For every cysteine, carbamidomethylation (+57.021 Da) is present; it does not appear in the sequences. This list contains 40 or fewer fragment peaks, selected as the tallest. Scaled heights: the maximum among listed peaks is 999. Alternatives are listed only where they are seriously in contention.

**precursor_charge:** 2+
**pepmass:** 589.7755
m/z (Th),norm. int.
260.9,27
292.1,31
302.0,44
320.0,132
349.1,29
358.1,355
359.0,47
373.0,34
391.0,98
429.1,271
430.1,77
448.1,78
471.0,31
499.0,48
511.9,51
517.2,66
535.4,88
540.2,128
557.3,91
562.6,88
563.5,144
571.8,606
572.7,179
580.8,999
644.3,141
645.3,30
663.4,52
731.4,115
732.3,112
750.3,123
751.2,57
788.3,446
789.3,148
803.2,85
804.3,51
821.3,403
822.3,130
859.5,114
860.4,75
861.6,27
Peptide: [Acetyl]-GGYAGSSQAPNK
Estimated probability: 80%
Other possibilities: something else, 20%
Neutral mass: 1177.536 Da
Assignments: 260.9 [y2]; 292.1 [a3]; 302.0 [b3-H2O]; 320.0 [b3]; 358.1 [y3]; 359.0 [y3+i]; 373.0 [b4-H2O]; 391.0 [b4]; 429.1 [y4]; 448.1 [b5]; 511.9 [y10^2]; 517.2 [b6-H2O]; 535.4 [b6]; 540.2 [y5-NH3 or y11^2]; 557.3 [y5]; 580.8 [parent-H2O^2]; 644.3 [y6]; 645.3 [y6+i]; 731.4 [y7]; 750.3 [b8]; 751.2 [b8+i]; 788.3 [y8]; 789.3 [y8+i]; 803.2 [b9-H2O]; 821.3 [b9]; 822.3 [b9+i]; 859.5 [y9]; 860.4 [y9+i]

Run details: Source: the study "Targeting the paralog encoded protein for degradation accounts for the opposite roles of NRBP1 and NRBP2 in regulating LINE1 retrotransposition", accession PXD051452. Sample from Homo sapiens. Sample details: strain: MCF-7; material: cells; extract: immunoprecipitate, in-gel trypsin digest. The protease used was trypsin. The fragment scans are low resolution (about ±0.5 m/z).